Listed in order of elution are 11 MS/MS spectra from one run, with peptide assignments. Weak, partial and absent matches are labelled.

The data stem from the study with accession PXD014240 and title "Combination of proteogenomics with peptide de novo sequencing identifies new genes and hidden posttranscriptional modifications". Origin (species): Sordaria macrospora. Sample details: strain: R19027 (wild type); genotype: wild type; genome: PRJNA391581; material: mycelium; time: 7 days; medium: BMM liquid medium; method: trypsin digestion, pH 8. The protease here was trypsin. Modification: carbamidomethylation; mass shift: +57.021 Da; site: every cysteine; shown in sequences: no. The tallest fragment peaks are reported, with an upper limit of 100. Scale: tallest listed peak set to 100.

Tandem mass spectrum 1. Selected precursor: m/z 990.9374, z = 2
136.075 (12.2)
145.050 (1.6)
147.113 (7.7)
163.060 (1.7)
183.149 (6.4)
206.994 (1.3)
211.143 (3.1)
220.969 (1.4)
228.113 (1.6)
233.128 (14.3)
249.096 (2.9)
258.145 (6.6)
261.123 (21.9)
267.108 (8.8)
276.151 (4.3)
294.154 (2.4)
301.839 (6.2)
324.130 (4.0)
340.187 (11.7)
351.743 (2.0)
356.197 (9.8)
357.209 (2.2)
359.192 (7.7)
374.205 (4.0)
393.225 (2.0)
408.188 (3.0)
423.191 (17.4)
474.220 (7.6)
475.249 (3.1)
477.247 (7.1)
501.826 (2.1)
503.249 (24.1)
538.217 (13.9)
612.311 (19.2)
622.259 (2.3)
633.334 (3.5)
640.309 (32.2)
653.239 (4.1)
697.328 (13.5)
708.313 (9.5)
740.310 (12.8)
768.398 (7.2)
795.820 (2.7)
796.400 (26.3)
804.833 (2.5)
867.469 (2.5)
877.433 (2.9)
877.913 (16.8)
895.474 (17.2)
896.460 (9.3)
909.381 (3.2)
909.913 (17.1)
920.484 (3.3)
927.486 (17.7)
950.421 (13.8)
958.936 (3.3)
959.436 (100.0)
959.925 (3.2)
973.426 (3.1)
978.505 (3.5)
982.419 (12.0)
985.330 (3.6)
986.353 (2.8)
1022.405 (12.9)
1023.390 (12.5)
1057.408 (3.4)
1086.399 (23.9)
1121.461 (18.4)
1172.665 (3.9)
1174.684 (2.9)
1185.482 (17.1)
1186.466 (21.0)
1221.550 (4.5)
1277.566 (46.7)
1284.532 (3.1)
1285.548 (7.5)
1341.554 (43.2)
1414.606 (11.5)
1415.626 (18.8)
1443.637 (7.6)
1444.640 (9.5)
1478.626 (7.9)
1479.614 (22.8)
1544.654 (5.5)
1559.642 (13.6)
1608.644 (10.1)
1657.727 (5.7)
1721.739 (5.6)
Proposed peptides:
1) YPIEHGVVTNW[Dioxidation]DDM[Oxidation]EK: good, 85%
Ion assignments: imm. Y (136.075), y1 (147.113), a2 (233.128), y2-H2O (258.145), b2 (261.123), y2 (276.151), int. HGV (294.154), int. EHG (324.130), int. PIE (340.187), b3-H2O (356.197), y3-CH4SO (359.192), b3 (374.205), int. HGVV (393.225), y3 (423.191), y4-CH4SO (474.220), int. PIEH (477.247), b4 (503.249), y4 (538.217), a5 (612.311), int. PIEHGV (633.334), b5 (640.309), y5 (653.239), b6 (697.328), a7 (768.398), y13-NH3++ (795.820), b7 (796.400), a8 (867.469), b8 (895.474), b15-NH3++ (909.381), precursor-CH4SO++ (958.936), b9-H2O (978.505), precursor-NH3++ (982.419), y8-CH4SO (1022.405), y8 (1086.399), y9 (1185.482), y11-CH4SO (1277.566), y10 (1284.532), y11 (1341.554), b12 (1443.637), b12 isotope (1444.640), y12 (1478.626)

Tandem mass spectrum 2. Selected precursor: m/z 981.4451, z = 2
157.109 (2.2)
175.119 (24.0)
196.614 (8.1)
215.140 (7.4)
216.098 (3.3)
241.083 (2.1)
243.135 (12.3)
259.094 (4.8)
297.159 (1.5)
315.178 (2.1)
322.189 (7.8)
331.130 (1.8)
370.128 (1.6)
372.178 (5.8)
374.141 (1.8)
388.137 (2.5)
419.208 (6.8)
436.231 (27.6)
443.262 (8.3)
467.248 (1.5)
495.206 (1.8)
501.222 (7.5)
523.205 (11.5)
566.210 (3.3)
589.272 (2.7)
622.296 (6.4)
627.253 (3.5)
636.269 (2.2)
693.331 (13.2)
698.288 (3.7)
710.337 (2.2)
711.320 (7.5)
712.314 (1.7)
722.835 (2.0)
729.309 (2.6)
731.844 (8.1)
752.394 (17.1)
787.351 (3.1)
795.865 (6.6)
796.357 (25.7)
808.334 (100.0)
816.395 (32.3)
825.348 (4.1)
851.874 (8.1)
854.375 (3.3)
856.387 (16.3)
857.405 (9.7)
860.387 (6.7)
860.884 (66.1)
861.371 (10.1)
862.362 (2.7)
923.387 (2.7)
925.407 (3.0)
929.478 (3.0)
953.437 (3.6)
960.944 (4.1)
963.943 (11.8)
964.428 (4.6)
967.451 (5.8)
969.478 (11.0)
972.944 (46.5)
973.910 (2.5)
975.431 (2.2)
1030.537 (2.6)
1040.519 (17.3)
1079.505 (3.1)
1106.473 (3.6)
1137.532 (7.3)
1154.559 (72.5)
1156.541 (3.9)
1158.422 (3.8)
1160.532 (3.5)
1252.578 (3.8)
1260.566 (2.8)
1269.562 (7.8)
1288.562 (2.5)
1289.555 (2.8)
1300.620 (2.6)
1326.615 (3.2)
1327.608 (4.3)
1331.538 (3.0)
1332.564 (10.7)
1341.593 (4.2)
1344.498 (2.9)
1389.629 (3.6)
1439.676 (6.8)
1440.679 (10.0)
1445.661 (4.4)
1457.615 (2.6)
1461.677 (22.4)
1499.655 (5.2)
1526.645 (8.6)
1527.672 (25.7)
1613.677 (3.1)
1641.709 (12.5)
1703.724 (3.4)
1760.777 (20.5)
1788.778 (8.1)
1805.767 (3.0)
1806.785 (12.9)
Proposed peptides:
1) IEEELGDNAIYAGENFR with a sodium ion in place of a proton (+21.982 Da); the site is not settled: good, 90%
Ion assignments: y1-H2O (157.109), y1 (175.119), a2 (215.140), int. EE-H2O (241.083), b2 (243.135), int. EE (259.094), y2 (322.189), b3 (372.178), y3-NH3 (419.208), y3 (436.231), a4 (495.206), b4 (523.205), y5 (622.296), y6 (693.331), y14-NH3++ (787.351), y14++ (795.865), b7 (808.334), y15-NH3++ (851.874), y7 (856.387), y15++ (860.387), y8 (969.478), precursor-NH3++ (972.944), y9 (1040.519), y10-NH3 (1137.532), y10 (1154.559), y11-NH3 (1252.578), b11 (1269.562), y12 (1326.615), y12 isotope (1327.608), y13 (1439.676), y13 isotope (1440.679), b14 (1526.645)

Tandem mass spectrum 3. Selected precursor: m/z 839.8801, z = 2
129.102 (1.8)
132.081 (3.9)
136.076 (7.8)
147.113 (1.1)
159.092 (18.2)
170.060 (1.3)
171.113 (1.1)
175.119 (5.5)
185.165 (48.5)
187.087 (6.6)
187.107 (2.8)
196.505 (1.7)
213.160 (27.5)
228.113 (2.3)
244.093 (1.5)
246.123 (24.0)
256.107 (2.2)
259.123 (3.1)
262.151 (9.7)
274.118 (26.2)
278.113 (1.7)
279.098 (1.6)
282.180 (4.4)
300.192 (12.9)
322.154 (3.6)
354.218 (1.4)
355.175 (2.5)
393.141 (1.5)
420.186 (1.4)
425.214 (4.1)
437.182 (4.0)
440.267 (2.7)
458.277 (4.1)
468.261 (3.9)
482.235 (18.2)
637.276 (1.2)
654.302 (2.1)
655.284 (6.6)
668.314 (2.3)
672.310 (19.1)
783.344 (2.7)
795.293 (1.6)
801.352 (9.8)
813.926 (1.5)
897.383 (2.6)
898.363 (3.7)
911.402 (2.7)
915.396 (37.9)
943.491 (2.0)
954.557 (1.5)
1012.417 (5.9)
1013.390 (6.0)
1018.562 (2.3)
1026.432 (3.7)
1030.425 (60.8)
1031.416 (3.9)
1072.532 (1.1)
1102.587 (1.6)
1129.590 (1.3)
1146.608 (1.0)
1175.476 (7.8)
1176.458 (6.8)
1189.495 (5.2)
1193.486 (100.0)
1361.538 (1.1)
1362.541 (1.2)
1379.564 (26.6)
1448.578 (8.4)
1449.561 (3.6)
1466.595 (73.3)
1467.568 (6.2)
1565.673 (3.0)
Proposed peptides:
1) LVSWYDNEW[Trp->Kynurenin]GYSR: good, 90%
Ion assignments: imm. Y (136.076), imm. W (159.092), y1 (175.119), a2 (185.165), int. VS (187.107), b2 (213.160), int. NE (244.093), int. SW-CO (246.123), int. SW-H2O (256.107), y2 (262.151), int. SW (274.118), int. YD (279.098), b3-H2O (282.180), b3 (300.192), int. YDN (393.141), y3 (425.214), int. SWY (437.182), b4-H2O (468.261), y4 (482.235), y5-H2O (654.302), y5-NH3 (655.284), y5 (672.310), y12++ (783.344), y6 (801.352), y7-H2O (897.383), y7-NH3 (898.363), y7 (915.396), y8-H2O (1012.417), y8-NH3 (1013.390), y8 (1030.425), y9-H2O (1175.476), y9-NH3 (1176.458), y9 (1193.486), y10-NH3 (1362.541), y10 (1379.564), y11-H2O (1448.578), y11-NH3 (1449.561), y11 (1466.595), y12 (1565.673)

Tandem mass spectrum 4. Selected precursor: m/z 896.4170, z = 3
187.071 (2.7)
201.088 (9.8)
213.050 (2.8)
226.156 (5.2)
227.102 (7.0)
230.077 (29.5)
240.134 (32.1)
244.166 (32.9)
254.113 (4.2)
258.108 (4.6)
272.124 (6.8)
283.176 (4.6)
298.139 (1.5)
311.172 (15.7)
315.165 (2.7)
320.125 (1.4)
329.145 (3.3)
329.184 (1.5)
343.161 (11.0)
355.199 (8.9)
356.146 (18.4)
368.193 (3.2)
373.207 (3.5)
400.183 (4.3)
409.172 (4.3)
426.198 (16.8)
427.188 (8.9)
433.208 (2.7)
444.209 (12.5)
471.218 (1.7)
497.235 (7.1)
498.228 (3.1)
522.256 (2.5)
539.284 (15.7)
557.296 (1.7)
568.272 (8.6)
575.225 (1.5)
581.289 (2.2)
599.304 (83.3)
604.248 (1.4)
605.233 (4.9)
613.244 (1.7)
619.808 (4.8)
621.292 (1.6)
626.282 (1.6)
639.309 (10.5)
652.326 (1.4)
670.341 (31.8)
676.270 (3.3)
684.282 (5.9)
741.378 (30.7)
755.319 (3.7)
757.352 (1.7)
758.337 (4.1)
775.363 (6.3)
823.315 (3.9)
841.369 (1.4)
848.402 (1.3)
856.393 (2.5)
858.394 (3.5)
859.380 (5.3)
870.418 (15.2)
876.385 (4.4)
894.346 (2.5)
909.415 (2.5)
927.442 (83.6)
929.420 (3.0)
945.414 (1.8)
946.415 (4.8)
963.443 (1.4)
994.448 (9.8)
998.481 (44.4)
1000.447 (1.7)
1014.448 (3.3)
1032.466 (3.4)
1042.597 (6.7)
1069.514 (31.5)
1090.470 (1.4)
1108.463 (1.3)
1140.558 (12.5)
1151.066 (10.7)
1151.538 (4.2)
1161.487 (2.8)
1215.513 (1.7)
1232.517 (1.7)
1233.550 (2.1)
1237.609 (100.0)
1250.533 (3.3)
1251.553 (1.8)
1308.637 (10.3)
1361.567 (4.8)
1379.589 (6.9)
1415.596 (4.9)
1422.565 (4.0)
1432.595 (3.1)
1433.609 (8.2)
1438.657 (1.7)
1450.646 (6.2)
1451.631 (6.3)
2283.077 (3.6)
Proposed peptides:
1) DNLTLW[Dioxidation]TSSEAEAPAAAGEAAPEEPK: good, 90%
Ion assignments: int. GE (187.071), int. EA (201.088), b2-NH3 (213.050), y2-H2O (226.156), int. PE (227.102), b2 (230.077), int. APA (240.134), y2 (244.166), int. AEA-H2O (254.113), int. AGE (258.108), int. AEA (272.124), int. EAP (298.139), int. APAA (311.172), a3 (315.165), int. W[Dioxidation]T (320.125), int. AAGE (329.145), int. NLT (329.184), b3 (343.161), y3-H2O (355.199), int. PEE (356.146), int. PAAAG (368.193), y3 (373.207), b4-H2O (426.198), b4-NH3 (427.188), int. TLW[Dioxidation] (433.208), b4 (444.209), int. PAAAGE (497.235), b5-H2O (539.284), b5 (557.296), y5-H2O (581.289), y5 (599.304), y6-H2O (652.326), y6 (670.341), y7 (741.378), b6-H2O (757.352), b6-NH3 (758.337), b6 (775.363), b7-H2O (858.394), b7-NH3 (859.380), y8 (870.418), y9 (927.442), b8-NH3 (946.415), b8 (963.443), y10 (998.481), b9-H2O (1032.466), y11 (1069.514), y12 (1140.558), y13 (1237.609), y14 (1308.637), b12 (1379.589), b13-NH3 (1433.609), b13 (1450.646)

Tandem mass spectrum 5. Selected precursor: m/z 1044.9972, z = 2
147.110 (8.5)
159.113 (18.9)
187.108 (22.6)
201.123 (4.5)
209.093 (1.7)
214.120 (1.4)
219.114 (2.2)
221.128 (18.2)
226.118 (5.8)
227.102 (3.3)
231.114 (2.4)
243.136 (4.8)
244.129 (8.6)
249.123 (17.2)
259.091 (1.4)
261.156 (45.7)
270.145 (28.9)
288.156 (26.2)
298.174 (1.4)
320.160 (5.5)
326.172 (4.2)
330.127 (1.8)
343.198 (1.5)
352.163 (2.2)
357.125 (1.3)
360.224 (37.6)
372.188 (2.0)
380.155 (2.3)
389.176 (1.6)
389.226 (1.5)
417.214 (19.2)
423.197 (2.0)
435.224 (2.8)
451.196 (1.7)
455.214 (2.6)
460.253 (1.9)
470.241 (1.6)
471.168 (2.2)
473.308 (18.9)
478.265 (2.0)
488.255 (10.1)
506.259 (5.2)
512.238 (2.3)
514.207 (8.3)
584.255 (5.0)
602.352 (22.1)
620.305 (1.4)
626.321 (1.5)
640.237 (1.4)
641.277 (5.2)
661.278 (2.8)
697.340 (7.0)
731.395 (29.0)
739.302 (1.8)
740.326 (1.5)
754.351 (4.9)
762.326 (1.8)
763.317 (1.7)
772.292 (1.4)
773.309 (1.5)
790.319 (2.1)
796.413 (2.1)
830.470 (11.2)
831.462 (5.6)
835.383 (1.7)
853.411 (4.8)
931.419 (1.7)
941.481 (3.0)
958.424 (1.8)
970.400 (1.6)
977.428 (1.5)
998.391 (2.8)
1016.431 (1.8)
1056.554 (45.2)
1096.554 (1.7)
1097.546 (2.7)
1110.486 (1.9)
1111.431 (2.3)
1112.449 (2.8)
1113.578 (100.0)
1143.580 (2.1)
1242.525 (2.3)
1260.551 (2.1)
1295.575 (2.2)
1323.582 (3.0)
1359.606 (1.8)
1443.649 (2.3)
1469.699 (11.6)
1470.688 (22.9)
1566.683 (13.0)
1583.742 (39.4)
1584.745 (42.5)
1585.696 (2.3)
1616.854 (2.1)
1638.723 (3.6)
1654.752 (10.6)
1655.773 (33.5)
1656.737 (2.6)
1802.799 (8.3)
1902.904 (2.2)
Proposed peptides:
1) SVTFAND[Dehydrated]CVGPEVEEIVNK: good, 90%
Ion assignments: y1 (147.110), a2 (159.113), b2 (187.108), int. VT (201.123), int. PE-H2O (209.093), int. VN (214.120), int. FA (219.114), int. TF-CO (221.128), int. PE (227.102), int. TF-H2O (231.114), int. EI (243.136), y2-NH3 (244.129), int. TF (249.123), int. EE (259.091), y2 (261.156), b3-H2O (270.145), b3 (288.156), int. TFA (320.160), int. PEV (326.172), y3-NH3 (343.198), int. D[Dehydrated]CV (357.125), y3 (360.224), b4-H2O (417.214), b4 (435.224), int. PEVE (455.214), int. ND[Dehydrated]CV (471.168), y4 (473.308), a5 (478.265), b5-H2O (488.255), b5 (506.259), int. PEVEE (584.255), y5 (602.352), b6 (620.305), int. PEVEEI (697.340), y6 (731.395), y7 (830.470), y8-H2O (941.481), y9 (1056.554), y10-NH3 (1096.554), y10 (1113.578), b12-NH3 (1242.525), y13 (1469.699), y14 (1583.742), y14 isotope (1584.745), y17 (1902.904)

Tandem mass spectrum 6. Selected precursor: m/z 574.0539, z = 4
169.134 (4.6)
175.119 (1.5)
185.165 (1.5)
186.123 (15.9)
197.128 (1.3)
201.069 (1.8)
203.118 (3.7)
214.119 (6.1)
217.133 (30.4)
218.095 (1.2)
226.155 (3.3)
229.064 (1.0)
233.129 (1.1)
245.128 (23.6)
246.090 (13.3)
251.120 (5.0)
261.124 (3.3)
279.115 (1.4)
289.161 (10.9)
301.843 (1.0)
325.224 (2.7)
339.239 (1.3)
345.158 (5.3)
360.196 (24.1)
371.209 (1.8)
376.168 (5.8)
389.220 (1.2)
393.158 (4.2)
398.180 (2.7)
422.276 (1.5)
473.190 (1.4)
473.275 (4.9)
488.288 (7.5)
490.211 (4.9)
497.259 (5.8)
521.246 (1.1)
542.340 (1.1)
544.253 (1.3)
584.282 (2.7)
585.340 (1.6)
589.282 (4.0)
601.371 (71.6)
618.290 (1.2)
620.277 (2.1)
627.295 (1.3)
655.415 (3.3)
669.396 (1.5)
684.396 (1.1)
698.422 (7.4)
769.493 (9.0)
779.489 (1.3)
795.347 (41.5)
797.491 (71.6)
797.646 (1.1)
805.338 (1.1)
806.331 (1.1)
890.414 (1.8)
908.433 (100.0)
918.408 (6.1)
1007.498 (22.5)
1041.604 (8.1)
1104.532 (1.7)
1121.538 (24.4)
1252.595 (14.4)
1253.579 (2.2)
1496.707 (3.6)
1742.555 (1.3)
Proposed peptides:
1) KPYVLPVPFMNVLN[Ammonia-loss]GGSHAGGR: fair, 70%
Ion assignments: int. PV-CO (169.134), y1 (175.119), int. NV-CO (186.123), int. PV (197.128), int. NV (214.119), int. PF-CO (217.133), int. MN-CO (218.095), b2 (226.155), int. PY-CO (233.129), int. PF (245.128), int. MN (246.090), int. FM-CO (251.120), int. PY (261.124), int. FM (279.115), y3 (289.161), int. MNV (345.158), y4 (360.196), b3-H2O (371.209), int. PFM (376.168), b3 (389.220), int. FMN (393.158), y9++ (398.180), int. PYVL (473.275), b4 (488.288), int. PFMN (490.211), y5 (497.259), y6 (584.282), int. PFMNV (589.282), b5 (601.371), y13-NH3++ (618.290), int. PYVLPV (669.396), b6 (698.422), a7 (769.493), b7-H2O (779.489), y9 (795.347), b7 (797.491), y10-H2O (890.414), y10 (908.433), y11 (1007.498), b9 (1041.604), y12-NH3 (1104.532), y12 (1121.538), y13 (1252.595), y15 (1496.707)

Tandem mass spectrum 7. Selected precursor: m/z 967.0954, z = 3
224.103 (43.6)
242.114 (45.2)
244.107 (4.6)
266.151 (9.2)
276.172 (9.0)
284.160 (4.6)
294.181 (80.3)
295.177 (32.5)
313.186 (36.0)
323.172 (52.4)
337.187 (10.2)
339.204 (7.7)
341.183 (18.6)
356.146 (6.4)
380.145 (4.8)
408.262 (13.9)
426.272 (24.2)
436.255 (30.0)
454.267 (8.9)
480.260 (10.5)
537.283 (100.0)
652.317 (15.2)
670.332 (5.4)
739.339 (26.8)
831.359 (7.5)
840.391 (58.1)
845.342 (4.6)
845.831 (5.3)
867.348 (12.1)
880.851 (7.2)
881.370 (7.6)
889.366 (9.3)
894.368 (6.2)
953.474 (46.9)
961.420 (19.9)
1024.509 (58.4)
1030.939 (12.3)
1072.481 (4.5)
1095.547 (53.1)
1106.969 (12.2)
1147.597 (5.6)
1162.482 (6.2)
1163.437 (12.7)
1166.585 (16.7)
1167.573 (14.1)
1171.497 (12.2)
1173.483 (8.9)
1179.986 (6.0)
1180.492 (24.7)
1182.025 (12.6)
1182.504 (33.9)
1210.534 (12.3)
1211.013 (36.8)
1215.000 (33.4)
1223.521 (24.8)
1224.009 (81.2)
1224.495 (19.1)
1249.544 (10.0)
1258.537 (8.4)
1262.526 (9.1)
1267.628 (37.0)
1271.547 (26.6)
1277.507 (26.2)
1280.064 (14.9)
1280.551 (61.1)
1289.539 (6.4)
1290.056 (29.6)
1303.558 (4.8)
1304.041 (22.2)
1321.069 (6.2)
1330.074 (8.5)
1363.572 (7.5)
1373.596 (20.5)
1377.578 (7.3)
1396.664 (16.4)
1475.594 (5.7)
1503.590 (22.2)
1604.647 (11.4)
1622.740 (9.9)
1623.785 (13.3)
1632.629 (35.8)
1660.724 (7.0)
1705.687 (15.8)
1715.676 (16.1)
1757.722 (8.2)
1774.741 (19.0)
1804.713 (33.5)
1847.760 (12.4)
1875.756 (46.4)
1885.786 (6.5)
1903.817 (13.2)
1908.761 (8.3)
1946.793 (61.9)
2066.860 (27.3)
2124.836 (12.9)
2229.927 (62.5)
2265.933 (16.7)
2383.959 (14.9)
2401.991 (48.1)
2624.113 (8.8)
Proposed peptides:
1) GPSVLSEYYENPEETAAALTSDGWFK with a potassium ion in place of a proton (+37.956 Da); the site is not settled: good, 90%
Ion assignments: b3-H2O (224.103), b3 (242.114), int. GW (244.107), int. PSV-H2O (266.151), y2-H2O (276.172), int. PSV (284.160), y2 (294.181), a4 (313.186), b4-H2O (323.172), b4 (341.183), int. PEE (356.146), int. SEY (380.145), a5 (426.272), b5-H2O (436.255), b5 (454.267), y3 (480.260), y4 (537.283), y5 (652.317), b7 (670.332), y6 (739.339), y7 (840.391), y8 (953.474), precursor-NH3+++ (961.420), y9 (1024.509), y10 (1095.547), y19-NH3++ (1106.969), y11 (1166.585), y20-NH3++ (1171.497), y20++ (1179.986), y21-NH3++ (1215.000), y21++ (1223.521), y12 (1267.628), y22-NH3++ (1271.547), b11 (1277.507), y22++ (1280.064), y23-NH3++ (1321.069), y13 (1396.664), b13 (1503.590), a14 (1604.647), y15 (1622.740), b14 (1632.629), b15-H2O (1715.676), b16 (1804.713), b17 (1875.756), y17-H2O (1885.786), y17 (1903.817), b18 (1946.793), y18 (2066.860), y19 (2229.927), b23-H2O (2401.991)

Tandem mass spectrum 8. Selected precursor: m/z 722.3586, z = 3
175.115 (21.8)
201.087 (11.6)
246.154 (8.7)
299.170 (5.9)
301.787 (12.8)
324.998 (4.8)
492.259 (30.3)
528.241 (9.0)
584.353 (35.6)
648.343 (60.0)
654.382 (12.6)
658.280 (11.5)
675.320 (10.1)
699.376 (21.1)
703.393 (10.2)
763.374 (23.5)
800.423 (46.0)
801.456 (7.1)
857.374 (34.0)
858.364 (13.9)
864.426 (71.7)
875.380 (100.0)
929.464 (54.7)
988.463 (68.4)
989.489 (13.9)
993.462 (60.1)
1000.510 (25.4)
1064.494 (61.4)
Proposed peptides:
1) QGLN[Deamidated]NFAEILAETDGVM[Oxidation]VAR: tentative, 50%
2) QGLNN[Deamidated]FAEILAETDGVM[Oxidation]VAR: tentative, 50%
Too few site-determining ions to place the modification firmly.
Ion assignments for the first candidate: int. AE (201.087), y2 (246.154), b3 (299.170), y4 (492.259), b5 (528.241), y6-CH4SO (584.353), y6 (648.343), b6-NH3 (658.280), b6 (675.320), y7-CH4SO (699.376), y7 (763.374), y8-CH4SO (800.423), b8-H2O (857.374), b8-NH3 (858.364), y8 (864.426), b8 (875.380), y9-CH4SO (929.464), b9 (988.463), y9 (993.462), y10 (1064.494)

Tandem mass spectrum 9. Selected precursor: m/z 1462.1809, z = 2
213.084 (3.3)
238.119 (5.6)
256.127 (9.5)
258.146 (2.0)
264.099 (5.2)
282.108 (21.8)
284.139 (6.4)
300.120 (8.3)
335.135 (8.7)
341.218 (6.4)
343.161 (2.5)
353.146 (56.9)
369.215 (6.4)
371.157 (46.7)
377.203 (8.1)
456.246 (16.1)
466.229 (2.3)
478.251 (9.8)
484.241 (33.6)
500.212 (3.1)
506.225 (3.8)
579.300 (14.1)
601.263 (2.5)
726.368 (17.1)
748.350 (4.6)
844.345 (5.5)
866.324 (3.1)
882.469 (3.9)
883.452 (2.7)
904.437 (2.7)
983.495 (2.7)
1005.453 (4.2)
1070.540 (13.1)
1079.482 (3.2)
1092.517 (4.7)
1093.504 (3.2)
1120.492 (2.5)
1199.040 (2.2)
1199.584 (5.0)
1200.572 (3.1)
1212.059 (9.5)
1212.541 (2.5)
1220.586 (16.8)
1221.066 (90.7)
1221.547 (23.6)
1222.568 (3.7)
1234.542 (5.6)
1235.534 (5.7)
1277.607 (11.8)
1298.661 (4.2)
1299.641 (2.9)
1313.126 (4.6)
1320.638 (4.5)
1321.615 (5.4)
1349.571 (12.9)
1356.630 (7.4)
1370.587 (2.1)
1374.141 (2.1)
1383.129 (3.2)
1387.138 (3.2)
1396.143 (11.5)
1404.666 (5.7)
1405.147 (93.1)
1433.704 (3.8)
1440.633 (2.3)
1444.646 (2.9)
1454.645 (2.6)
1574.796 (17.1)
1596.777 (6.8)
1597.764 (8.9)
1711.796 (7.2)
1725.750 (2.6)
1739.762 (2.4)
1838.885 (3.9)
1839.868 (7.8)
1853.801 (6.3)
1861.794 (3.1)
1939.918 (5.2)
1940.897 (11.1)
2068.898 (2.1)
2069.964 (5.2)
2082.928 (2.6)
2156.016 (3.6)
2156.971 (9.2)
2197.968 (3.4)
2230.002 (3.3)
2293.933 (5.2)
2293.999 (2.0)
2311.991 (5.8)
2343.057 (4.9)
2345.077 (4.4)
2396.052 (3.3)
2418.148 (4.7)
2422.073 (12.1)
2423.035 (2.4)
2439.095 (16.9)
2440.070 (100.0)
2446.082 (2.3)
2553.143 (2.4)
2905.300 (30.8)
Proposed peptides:
1) DPSAIPWSETGADYIVESTGVFTTTEK + a sodium ion in place of a proton (+21.982 Da) (site open): good, 90%
Ion assignments: b2 (213.084), int. PSA-H2O (238.119), int. PSA (256.127), y2-H2O (258.146), b3-H2O (282.108), int. PW (284.139), b3 (300.120), a4 (343.161), b4-H2O (353.146), int. PSAI (369.215), b4 (371.157), y3 (377.203), a5 (456.246), b5-H2O (466.229), y4 (478.251), b5 (484.241), int. PWSE (500.212), y5 (579.300), int. PWSET (601.263), y6 (726.368), y8 (882.469), y9 (983.495), y10 (1070.540), y22-NH3++ (1212.059), b12 (1212.541), y11 (1221.547), y12 (1320.638), y26-NH3++ (1396.143), y26++ (1404.666), y13 (1433.704), y14 (1596.777), y15 (1711.796), y17 (1839.868), b17 (1853.801), y18 (1940.897), y19 (2069.964), y20 (2156.971), b21 (2197.968), y21 (2343.057), b22 (2345.077), y22-H2O (2422.073), y22 (2440.070), b23 (2446.082)

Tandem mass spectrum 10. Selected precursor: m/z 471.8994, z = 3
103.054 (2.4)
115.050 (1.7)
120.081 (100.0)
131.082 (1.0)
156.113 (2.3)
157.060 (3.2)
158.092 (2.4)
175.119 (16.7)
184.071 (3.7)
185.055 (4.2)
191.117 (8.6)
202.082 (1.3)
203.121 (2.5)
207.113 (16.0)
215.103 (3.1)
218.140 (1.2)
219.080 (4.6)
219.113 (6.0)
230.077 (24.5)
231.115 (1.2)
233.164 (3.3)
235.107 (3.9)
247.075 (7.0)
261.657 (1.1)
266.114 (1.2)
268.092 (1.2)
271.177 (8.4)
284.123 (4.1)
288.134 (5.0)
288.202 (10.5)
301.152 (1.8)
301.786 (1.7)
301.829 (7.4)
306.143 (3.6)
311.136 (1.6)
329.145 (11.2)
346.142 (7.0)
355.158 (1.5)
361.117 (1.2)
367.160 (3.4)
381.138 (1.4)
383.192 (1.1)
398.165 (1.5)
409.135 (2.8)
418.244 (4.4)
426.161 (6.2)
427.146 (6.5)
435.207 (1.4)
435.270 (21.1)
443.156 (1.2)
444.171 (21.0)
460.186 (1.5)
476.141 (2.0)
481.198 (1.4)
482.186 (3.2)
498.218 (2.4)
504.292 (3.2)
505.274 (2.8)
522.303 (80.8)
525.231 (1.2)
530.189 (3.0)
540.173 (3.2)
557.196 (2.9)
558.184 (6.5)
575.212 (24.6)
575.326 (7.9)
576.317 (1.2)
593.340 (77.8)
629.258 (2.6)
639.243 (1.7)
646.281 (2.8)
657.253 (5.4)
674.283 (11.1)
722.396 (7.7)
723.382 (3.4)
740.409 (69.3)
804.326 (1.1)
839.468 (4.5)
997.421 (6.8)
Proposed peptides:
1) NN[Deamidated]VDMVFASFIR: good, 90%
2) N[Deamidated]NVDMVFASFIR: speculative, 5%
Too few site-determining ions to place the modification firmly.
Ion assignments for the first candidate: imm. F (120.081), y1-NH3 (158.092), y1 (175.119), int. FA-CO (191.117), a2 (202.082), int. MV-CO (203.121), int. SF-CO (207.113), int. N[Deamidated]V (215.103), y3++ (218.140), int. DM-CO (219.080), int. FA (219.113), b2 (230.077), int. MV (231.115), int. SF (235.107), int. DM (247.075), y4++ (261.657), y2-NH3 (271.177), int. FAS-H2O (288.134), y2 (288.202), a3 (301.152), int. FAS (306.143), b3-H2O (311.136), b3 (329.145), int. VDM (346.142), y3-NH3 (418.244), b4-H2O (426.161), b4-NH3 (427.146), y3 (435.270), b4 (444.171), y4-H2O (504.292), y4-NH3 (505.274), y4 (522.303), b5-H2O (557.196), b5-NH3 (558.184), b5 (575.212), y5-H2O (575.326), y5-NH3 (576.317), y5 (593.340), b6-NH3 (657.253), b6 (674.283), y6-H2O (722.396), y6-NH3 (723.382), y6 (740.409), b7-NH3 (804.326), y7 (839.468)

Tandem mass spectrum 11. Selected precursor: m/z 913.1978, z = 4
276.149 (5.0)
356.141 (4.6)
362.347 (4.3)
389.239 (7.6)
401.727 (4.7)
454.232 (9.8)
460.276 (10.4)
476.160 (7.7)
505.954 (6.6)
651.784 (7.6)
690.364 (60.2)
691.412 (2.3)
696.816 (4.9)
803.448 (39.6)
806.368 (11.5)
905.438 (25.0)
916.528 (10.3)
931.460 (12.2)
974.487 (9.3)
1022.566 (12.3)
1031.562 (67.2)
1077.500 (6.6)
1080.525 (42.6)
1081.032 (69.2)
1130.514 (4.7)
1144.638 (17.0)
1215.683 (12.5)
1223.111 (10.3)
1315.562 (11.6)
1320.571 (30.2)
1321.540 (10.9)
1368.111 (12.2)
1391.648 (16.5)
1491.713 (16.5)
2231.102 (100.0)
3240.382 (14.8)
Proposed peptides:
1) KYGQSAGNVGDEGGVAPDIQNPEEALDLITEAIEK + a sodium ion in place of a proton (+21.982 Da) (site open): tentative, 40%
Ion assignments: y3 (389.239), y4 (460.276), b14-H2O++ (651.784), y6 (690.364), y7 (803.448), b8 (806.368), b9 (905.438), y8 (916.528), y17++ (974.487), y9 (1031.562), b11 (1077.500), y19++ (1080.525), y19++ isotope (1081.032), y10 (1144.638), y11 (1215.683), b14 (1320.571), y20 (2231.102)